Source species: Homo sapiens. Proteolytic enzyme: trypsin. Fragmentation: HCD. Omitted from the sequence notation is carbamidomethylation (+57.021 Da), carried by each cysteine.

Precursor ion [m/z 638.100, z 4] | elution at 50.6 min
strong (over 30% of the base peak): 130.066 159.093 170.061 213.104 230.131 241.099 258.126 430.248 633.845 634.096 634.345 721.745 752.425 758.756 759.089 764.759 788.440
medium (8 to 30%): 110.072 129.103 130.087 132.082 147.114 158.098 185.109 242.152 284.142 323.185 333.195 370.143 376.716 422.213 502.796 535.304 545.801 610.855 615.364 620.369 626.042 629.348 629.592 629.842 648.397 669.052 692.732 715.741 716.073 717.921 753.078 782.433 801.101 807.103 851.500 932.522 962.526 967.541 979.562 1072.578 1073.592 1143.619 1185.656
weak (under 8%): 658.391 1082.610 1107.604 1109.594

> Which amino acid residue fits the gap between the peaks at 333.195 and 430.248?
The peaks are 97.053 apart, matching proline (P) with residue mass 97.053.

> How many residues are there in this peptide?
Peptide length = 22 residues.

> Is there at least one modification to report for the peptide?
No, there is none to report.

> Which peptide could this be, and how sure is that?
WAESAETRIATLLQQVHGKPWK (0.99)

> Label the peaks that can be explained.
y1 at 147.114 | y2 at 333.195 | y3 at 430.248 | y5 at 615.364 | y6 at 752.425 | y6++ at 376.716 | y7 at 851.500 | y8 at 979.562 | y9 at 1107.604 | y10++ at 610.855 | y12++ at 717.921 | y16+++ at 626.042 | y17+++ at 669.052 | y18+++ at 692.732 | y19+++ at 721.745 | y20+++ at 764.759 | y21+++ at 788.440 | b2 at 258.126 | y1-H2O at 129.103 | y1-NH3 at 130.087 | y8-NH3 at 962.526 | y9-NH3++ at 545.801 | y19-NH3++ at 1073.592 | a2 at 230.131 | parent-NH3++++ at 633.845 | int LQ at 242.152 | int PW at 284.142 | int HGK at 323.185 | immonium H at 110.072 | immonium W at 159.093 | parent-NH3++++ iso1 at 634.096 | parent-NH3++++ iso2 at 634.345

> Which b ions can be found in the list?
b2.

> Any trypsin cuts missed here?
No cut occurred after R8, so the count is 1.

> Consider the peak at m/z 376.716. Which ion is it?
The peak at m/z 376.716 is assigned to y6++, which represents the last 6 residues (HGKPWK), charge 2+.

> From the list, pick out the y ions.
y1, y2, y3, y5, y6, y7, y8, y9, y10, y12, y16, y17, y18, y19, y20 and y21.